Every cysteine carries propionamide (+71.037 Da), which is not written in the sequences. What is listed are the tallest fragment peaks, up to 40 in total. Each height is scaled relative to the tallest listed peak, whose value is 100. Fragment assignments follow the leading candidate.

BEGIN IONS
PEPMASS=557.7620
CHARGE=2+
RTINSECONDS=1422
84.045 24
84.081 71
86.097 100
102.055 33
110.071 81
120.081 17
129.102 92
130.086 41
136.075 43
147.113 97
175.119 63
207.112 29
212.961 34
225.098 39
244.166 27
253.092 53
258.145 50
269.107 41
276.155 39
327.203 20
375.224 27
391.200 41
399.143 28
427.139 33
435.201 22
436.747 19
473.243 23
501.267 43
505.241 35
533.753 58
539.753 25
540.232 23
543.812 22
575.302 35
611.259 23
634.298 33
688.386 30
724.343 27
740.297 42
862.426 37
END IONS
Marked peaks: [(147.11, "y1"), (276.16, "y2"), (375.22, "y3"), (575.30, "y5"), (688.39, "y6"), (862.43, "y7"), (253.09, "b2"), (427.14, "b3"), (611.26, "b5"), (740.30, "b6"), (129.10, "y1-H2O"), (130.09, "y1-NH3"), (258.15, "y2-H2O"), (225.10, "a2"), (399.14, "a3"), (84.05, "immonium E-H2O"), (84.08, "immonium K-NH3"), (86.10, "immonium L/I"), (102.06, "immonium E"), (110.07, "immonium H")]
Best hit: (fo)-SHCIAEVEK [likely] or S(fo)HCIAEVEK [unlikely]
Source protein: Albumin (ALB, P02769) | Species: Bos taurus | Observed mass: 1113.509 Da

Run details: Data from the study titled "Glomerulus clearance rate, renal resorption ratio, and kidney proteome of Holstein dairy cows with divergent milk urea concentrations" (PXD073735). In terms of species, the sample is from Bos taurus. The sample: strain: German Holstein; material: kidney cortex and medulla; medium: total mixed ration, 15% crude protein. The protease used was trypsin. Acquired on Q Exactive HF.